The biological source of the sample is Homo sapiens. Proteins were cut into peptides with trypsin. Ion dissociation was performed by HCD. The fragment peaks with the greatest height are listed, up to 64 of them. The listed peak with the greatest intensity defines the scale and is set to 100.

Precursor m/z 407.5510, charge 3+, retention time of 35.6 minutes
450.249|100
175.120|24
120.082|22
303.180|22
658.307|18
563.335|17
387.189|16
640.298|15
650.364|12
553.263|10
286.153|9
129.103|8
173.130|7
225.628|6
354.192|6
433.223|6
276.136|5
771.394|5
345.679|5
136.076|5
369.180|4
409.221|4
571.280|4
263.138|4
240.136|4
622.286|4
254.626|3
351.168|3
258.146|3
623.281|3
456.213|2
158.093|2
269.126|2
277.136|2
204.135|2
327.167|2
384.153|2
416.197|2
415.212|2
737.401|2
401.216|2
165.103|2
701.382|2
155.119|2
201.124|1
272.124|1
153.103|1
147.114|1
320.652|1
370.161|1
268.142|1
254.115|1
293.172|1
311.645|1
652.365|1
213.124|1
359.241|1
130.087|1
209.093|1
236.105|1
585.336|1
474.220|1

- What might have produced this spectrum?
  KEEPSSIFQR (0.99)

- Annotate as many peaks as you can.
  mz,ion
450.249,y3
175.120,y1
120.082,imm F
303.180,y2
658.307,b6
563.335,y4
387.189,b3
640.298,b6-H2O
650.364,y5
553.263,b5-H2O
286.153,y2-NH3
173.130,SI-CO internal
225.628,y3(2+)
433.223,y3-NH3
276.136,FQ internal
771.394,b7
369.180,b3-H2O
409.221,y7-NH3(2+)
571.280,b5
240.136,b2-H2O
258.146,b2
158.093,y1-NH3
277.136,b5-H2O(2+)
737.401,y6
201.124,SI internal
272.124,PSS internal
320.652,b6-H2O(2+)
370.161,b3-NH3
254.115,PSS-H2O internal

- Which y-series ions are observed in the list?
  y1, y2, y3, y4, y5 and y6.

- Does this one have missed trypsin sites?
  Missed cleavage count: 1; located after K1.